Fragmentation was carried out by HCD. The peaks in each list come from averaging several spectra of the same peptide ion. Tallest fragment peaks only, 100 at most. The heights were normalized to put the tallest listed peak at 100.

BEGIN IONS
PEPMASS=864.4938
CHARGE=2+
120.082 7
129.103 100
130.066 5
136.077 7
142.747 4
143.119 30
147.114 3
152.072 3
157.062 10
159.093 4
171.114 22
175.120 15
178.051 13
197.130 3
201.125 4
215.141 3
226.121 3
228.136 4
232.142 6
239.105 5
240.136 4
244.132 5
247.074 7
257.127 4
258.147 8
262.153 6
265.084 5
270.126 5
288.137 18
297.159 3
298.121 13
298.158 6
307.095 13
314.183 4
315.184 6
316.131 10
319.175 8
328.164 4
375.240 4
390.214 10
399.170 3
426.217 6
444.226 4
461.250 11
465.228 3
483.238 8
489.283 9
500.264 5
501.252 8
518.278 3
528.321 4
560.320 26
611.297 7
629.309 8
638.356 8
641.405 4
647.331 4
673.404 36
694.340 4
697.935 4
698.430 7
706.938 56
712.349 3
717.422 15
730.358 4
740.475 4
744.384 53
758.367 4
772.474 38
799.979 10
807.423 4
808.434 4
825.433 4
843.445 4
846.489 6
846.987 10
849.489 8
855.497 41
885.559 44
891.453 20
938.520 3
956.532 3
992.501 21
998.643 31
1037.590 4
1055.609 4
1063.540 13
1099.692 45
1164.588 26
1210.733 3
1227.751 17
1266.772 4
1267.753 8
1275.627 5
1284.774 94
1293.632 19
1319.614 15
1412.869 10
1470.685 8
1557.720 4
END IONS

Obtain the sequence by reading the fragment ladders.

Precursor: m/z 864.4938; charge: 2+; neutral mass: 1726.973 Da.

From a start of water plus a proton (19.018), the y ions read from the C-terminal end:
y1 175.120: +156.102 = R
y2 262.153: +87.033 = S
y3 375.240: +113.087 = L/I
y4 489.283: +114.043 = N
y5 560.320: +71.037 = A
y6 673.404: +113.084 = L/I
y7 772.474: +99.070 = V
y8 885.559: +113.085 = L/I
y9 998.643: +113.084 = L/I
y10 1099.692: +101.049 = T
y11 1227.751: +128.059 = Q
y12 1284.774: +57.023 = G
y13 1412.869: +128.095 = K
From the final y ion to the full peptide (MH+): 315.11 = a gap that may be E + W (this step gives no order)

b ladder, read from the N-terminal end, beginning with a proton (1.007):
b2 316.131: +315.124 = a gap that may be E + W (this step gives no order)
b3 444.226: +128.095 = K
b4 501.252: +57.026 = G
b5 629.309: +128.057 = Q
b6 730.358: +101.049 = T
b7 843.445: +113.087 = L/I
b8 956.532: +113.087 = L/I

Sequence with mass gaps: [315.124]KGQTLLVLANLSR. Any L could be I.

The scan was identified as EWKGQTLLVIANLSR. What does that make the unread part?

315.124 = EW (calculated 315.122)
The whole peptide comes to 1726.973 Da, against 1726.973 measured.

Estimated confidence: confident, 99%
Matched peaks: y1 at 175.120, y2 at 262.153, y3 at 375.240, y4 at 489.283, y5 at 560.320, y6 at 673.404, y7 at 772.474, y8 at 885.559, y9 at 998.643, y10 at 1099.692, y11 at 1227.751, y12 at 1284.774, y13 at 1412.869, y13++ at 706.938, y14++ at 799.979, b2 at 316.131, b3 at 444.226, b4 at 501.252, b5 at 629.309, b6 at 730.358, b7 at 843.445, b8 at 956.532, y11-NH3 at 1210.733, y12-H2O at 1266.772, y12-NH3 at 1267.753, y13-H2O++ at 697.935, y13-NH3++ at 698.430, b2-H2O at 298.121, b3-H2O at 426.217, b4-H2O at 483.238, b5-H2O at 611.297, b6-H2O at 712.349, b7-H2O at 825.433, b8-H2O at 938.520, b9-H2O at 1037.590, a2 at 288.137, precursor-H2O++ at 855.497, int TL-H2O at 197.130, int LS at 201.125, int TL at 215.141, int NL at 228.136, int KGQ at 314.183, int WK at 315.184, int WKGQ at 500.264, immonium W at 159.093